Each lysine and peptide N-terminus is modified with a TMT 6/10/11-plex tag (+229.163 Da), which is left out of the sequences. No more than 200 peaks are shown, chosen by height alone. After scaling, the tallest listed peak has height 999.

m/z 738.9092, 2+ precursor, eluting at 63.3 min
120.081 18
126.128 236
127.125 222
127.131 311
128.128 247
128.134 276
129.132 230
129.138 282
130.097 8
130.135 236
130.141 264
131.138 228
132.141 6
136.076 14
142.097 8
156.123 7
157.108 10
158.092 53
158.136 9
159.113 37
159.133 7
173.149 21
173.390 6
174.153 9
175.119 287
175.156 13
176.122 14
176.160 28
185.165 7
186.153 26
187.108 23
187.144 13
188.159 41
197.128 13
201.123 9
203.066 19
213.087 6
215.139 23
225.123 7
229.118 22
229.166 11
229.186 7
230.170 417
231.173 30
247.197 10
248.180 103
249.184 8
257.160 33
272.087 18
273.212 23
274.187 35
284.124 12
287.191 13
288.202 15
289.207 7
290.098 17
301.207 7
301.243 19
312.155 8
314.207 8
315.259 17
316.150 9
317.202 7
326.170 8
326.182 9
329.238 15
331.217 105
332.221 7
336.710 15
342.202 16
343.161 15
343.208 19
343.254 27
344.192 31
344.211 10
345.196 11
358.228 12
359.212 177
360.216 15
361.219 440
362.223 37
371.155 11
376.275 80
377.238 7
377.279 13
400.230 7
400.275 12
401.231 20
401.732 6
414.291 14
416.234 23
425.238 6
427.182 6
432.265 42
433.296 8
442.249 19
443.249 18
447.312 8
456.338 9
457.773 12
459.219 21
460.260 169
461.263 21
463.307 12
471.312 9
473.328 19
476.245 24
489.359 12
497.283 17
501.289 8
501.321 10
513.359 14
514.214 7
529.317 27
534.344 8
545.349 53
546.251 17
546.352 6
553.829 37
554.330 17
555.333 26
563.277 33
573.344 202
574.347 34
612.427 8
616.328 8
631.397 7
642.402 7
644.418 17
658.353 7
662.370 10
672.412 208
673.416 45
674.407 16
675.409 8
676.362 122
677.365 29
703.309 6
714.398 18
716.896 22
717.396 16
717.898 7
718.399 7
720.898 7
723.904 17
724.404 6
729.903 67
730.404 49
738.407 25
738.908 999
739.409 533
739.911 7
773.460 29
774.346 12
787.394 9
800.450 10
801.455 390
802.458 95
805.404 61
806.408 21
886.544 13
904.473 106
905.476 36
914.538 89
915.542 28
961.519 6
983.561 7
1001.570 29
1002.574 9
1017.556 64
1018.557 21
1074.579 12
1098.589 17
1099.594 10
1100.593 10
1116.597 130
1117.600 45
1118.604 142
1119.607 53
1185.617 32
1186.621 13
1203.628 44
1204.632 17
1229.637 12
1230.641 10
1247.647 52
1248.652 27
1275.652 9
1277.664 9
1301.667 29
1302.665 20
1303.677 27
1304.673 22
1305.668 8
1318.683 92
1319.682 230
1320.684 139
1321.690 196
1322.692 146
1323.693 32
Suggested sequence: ETIVEISDSVR, 99%
Mass error: +0.3 ppm; Explained intensity: 79%; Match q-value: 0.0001; From protein: GH23275p (Dmel\CG2246, Q9VA53); Position in protein: 64-74; Taxon: Drosophila melanogaster; Precursor neutral mass: 1475.804 Da; Order not shown by the fragments: none
Fragment ions: 126.128 is reporter, 127.125 is reporter, 127.131 is reporter, 128.128 is reporter, 128.134 is reporter, 129.132 is reporter, 129.138 is reporter, 130.135 is reporter, 130.141 is reporter, 131.138 is reporter, 132.141 is reporter iso1, 157.108 is y1-H2O, 158.092 is y1-NH3, 159.113 is internal SV-CO, 175.119 is y1, 176.122 is y1 iso1, 187.108 is internal SV, 187.144 is internal TI-CO, 197.128 is internal TI-H2O, 201.123 is internal IS, 203.066 is internal SD, 215.139 is internal TI, 229.118 is internal VE, 230.170 is cleaved tag, 231.173 is cleaved tag iso1, 257.160 is y2-NH3, 272.087 is internal SDS-H2O, 274.187 is y2, 290.098 is internal SDS, 314.207 is internal TIV, 316.150 is internal ISD, 331.217 is a1, 332.221 is a1 iso1, 342.202 is internal IVE, 343.208 is y3-H2O, 344.192 is y3-NH3, 344.211 is y3-H2O iso1, 345.196 is y3-NH3 iso1, 359.212 is b1, 360.216 is b1 iso1, 361.219 is y3, 362.223 is y3 iso1, 432.265 is a2, 442.249 is b2-H2O, 443.249 is internal TIVE, 459.219 is y4-NH3, 460.260 is b2, 461.263 is b2 iso1, 476.245 is y4, 545.349 is a3, 546.251 is y5-NH3, 546.352 is a3 iso1, 555.333 is b3-H2O, 563.277 is y5, 573.344 is b3, 574.347 is b3 iso1, 644.418 is a4, 658.353 is y6-H2O, 672.412 is b4, 673.416 is b4 iso1, 676.362 is y6, 677.365 is y6 iso1, 729.903 is p-H2O++, 730.404 is p-H2O++ iso1, 738.908 is p++, 739.409 is p++ iso1, 739.911 is p++ iso2, 773.460 is a5, 787.394 is y7-H2O, 801.455 is b5, 802.458 is b5 iso1, 805.404 is y7, 806.408 is y7 iso1, 886.544 is a6, 904.473 is y8, 905.476 is y8 iso1, 914.538 is b6, 915.542 is b6 iso1, 983.561 is b7-H2O, 1001.570 is b7, 1002.574 is b7 iso1, 1017.556 is y9, 1018.557 is y9 iso1, 1098.589 is b8-H2O, 1099.594 is b8-H2O iso1, 1100.593 is y10-H2O, 1116.597 is b8, 1117.600 is b8 iso1, 1118.604 is y10, 1119.607 is y10 iso1, 1185.617 is b9-H2O, 1186.621 is b9-H2O iso1, 1203.628 is b9, 1204.632 is b9 iso1

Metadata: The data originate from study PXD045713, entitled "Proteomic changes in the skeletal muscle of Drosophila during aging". Sample origin: Drosophila melanogaster. Sample details: run type: fraction series; strain: w1118; material: thorax (skeletal muscle), male; mixed conditions: age 1 week and 8 weeks; fraction: 6. Digestion of the proteins employed trypsin. Which instrument and fragmentation? Orbitrap Fusion and HCD.